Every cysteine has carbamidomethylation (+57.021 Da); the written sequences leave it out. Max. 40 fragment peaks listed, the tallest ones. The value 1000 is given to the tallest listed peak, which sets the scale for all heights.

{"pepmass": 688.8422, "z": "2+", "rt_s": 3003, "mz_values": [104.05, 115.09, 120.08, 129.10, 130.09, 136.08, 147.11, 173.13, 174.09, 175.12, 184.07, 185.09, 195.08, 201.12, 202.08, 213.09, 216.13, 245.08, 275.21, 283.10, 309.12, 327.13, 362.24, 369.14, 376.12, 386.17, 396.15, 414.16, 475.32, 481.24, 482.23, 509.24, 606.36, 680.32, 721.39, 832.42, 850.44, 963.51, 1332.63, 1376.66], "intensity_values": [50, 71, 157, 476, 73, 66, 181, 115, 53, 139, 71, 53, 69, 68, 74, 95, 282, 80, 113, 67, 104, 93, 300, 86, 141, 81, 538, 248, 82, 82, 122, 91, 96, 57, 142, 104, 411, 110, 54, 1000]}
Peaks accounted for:
147.11 → y1
275.21 → y2
362.24 → y3
475.32 → y4
606.36 → y5
721.39 → y6
850.44 → y7
963.51 → y8
213.09 → b2
327.13 → b3
414.16 → b4
129.10 → y1-H2O
130.09 → y1-NH3
832.42 → y7-H2O
195.08 → b2-H2O
309.12 → b3-H2O
396.15 → b4-H2O
509.24 → b5-H2O
185.09 → a2
386.17 → a4
680.32 → precursor-NH3++
173.13 → int. SI-CO
174.09 → int. NS-CO
184.07 → int. NS-H2O
201.12 → int. SI
202.08 → int. NS
216.13 → int. SK
245.08 → int. ED
376.12 → int. EDM
104.05 → imm(M)
Peptide candidates:
1. (pyro)-QTNSIEDMISKK, probability 0.99
Mass error: +3.3 ppm; Share of listed intensity explained: 71%; Bond coverage: 10 of 11; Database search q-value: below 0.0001

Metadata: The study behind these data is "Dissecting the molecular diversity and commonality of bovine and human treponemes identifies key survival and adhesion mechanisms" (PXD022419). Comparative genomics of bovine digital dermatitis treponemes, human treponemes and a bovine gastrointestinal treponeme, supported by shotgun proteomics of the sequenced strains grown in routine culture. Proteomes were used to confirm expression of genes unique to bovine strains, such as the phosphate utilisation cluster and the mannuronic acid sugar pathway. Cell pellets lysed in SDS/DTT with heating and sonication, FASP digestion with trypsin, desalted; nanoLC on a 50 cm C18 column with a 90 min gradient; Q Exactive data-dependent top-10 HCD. Conditions of this sample: material: cell pellet. Protein digestion was performed with trypsin. The instrument was Q Exactive.